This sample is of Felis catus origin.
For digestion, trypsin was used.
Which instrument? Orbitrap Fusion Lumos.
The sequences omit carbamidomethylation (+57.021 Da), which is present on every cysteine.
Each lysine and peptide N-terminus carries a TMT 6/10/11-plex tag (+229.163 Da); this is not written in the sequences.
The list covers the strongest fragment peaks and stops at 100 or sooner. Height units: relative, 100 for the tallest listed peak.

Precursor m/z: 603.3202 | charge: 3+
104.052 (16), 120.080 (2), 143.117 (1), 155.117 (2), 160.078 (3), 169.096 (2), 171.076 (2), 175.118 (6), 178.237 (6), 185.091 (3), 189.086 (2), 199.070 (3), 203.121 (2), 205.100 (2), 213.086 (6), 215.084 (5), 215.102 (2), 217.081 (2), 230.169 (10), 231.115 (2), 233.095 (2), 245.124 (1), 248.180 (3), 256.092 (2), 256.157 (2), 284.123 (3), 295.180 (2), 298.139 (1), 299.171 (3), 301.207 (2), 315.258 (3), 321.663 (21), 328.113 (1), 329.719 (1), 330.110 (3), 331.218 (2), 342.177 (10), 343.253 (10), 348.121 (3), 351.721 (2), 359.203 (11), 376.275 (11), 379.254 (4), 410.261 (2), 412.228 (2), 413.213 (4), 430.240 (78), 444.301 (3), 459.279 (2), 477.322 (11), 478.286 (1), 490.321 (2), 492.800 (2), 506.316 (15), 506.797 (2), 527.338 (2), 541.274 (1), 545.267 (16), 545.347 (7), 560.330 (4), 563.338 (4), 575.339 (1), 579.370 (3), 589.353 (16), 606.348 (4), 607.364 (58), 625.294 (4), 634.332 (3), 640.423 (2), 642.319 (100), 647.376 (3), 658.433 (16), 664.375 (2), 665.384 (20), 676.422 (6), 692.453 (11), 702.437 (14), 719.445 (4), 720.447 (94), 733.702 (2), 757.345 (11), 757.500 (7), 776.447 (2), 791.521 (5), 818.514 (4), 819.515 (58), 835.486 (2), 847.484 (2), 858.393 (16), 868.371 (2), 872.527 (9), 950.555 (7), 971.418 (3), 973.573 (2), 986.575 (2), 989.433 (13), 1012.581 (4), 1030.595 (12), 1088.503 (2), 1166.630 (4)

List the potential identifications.
LYTLVMTDPDAPSR, almost certain

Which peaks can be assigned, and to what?
y6 (642.319); b4 (720.447); y4 (430.240); b5 (819.515); b3 (607.364); y6^2 (321.663); y5 (545.267); b3-H2O (589.353); imm M (104.052); y8 (858.393); b2 (506.316); b4-H2O (702.437); y9 (989.433); y3 (359.203); y7 (757.345); a4 (692.453); b1 (343.253); tag ion (230.169); y3-NH3 (342.177); b6 (950.555); y1 (175.118); int(DP) (213.086); int(MT-H2O) (215.084); a5 (791.521); b8 (1166.630); y6-NH3 (625.294); y4-NH3 (413.213); int(MTD-H2O) (330.110); a1 (315.258); int(TD-H2O) (199.070); int(PS) (185.091); a3 (579.370); y9-H2O (971.418); int(PDA) (284.123); int(MTD) (348.121); int(MT) (233.095); int(VM-CO) (203.121); int(TD) (217.081); y4-H2O (412.228); int(MT-CO) (205.100); int(VM) (231.115); int(TD-CO) (189.086); y10 (1088.503); int(AP) (169.096); y2-NH3 (245.124); int(DPD) (328.113)

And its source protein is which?
Phosphatidylethanolamine-binding protein 1 (PEBP1, A0ABI7Z938), residues 106 to 119.

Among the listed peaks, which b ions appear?
b1, b2, b3, b4, b5, b6 and b8.